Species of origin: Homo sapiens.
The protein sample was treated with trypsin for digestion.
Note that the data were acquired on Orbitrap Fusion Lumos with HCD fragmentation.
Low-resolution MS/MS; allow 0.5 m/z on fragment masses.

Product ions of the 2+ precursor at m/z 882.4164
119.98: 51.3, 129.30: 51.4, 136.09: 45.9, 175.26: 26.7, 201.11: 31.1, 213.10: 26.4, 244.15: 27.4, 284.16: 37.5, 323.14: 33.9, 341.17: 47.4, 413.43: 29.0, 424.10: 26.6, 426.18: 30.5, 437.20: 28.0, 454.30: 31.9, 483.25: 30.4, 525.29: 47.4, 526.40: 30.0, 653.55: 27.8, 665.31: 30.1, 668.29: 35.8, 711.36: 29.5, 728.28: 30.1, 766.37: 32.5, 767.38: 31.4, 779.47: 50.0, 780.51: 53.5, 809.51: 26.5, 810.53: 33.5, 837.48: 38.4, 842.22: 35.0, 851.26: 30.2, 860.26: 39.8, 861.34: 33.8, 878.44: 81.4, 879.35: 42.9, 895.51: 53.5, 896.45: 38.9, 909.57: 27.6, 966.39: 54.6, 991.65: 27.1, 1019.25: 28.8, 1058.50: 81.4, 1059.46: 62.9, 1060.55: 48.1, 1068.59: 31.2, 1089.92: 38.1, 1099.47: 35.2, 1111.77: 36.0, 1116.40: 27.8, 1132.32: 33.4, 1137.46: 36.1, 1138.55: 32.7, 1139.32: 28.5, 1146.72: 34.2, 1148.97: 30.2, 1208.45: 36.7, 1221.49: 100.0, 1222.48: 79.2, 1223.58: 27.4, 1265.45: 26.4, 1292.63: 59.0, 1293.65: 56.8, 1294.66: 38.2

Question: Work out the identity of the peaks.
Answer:
  175.26 y(1) +R
  653.55 y(5)
  766.37 y(6) +I
  895.51 y(7) +E
  1058.50 y(8) +Y
  1221.49 y(9) +Y
  1292.63 y(10) +A
  201.11 b(2) +EA
  341.17 b(4)-H2O
  454.30 b(5)-H2O
  525.29 b(6)-H2O
  119.98 imm(F)
  136.09 imm(Y)
  896.45 y(7) 13C
  1059.46 y(8) 13C
  1222.48 y(9) 13C
  1293.65 y(10) 13C

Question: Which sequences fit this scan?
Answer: EAGTLAYYEICDFLR
Confidence: confident, 99%

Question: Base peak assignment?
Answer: The signal at m/z 1221.49 is annotated y(9): the last 9 residues (YYEICDFLR), charge 1+.